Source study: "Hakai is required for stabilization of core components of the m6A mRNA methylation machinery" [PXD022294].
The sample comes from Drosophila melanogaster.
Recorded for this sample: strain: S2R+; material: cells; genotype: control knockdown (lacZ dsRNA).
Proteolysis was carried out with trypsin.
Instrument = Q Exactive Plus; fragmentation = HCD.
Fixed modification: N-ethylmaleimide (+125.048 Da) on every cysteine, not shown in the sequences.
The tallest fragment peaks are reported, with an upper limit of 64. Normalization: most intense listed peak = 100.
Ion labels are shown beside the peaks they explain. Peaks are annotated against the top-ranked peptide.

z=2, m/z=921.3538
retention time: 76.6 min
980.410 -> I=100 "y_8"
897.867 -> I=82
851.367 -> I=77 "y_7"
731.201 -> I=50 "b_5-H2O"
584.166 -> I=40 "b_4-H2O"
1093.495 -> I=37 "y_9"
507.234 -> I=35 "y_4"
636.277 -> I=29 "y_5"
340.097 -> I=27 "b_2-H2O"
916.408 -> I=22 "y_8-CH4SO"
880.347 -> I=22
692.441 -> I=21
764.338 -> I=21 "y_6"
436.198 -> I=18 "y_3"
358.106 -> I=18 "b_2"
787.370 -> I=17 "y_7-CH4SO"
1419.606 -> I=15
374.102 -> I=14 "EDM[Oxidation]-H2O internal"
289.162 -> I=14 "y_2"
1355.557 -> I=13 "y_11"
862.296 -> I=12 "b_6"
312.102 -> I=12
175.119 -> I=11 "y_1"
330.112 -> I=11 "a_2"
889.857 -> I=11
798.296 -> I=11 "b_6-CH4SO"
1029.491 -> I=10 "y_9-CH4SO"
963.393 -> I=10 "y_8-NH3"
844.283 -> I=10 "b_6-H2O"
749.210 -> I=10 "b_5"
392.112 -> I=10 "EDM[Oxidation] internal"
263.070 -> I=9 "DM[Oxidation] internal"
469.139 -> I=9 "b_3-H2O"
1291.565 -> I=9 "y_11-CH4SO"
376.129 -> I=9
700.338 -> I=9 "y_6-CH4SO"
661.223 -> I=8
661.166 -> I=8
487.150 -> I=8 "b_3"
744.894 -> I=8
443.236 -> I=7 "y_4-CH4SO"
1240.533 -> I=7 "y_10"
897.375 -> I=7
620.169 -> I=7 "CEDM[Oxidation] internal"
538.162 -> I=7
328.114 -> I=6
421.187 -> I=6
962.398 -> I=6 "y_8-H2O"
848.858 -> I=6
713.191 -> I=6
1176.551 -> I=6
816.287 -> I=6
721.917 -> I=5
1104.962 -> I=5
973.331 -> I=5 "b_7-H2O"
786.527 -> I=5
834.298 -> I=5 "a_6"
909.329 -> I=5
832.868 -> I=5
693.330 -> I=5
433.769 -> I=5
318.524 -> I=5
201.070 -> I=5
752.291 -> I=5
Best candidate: ECEDM[Oxidation]IESQEAM[Oxidation]NR
Match confidence: 0.99
Not ruled out: none close
PTMs: oxidation on M5 and oxidation on M12
Chemical formula: C70H112N20O32S3
Mass error: +0.9 ppm
Bonds covered: 12 of 13
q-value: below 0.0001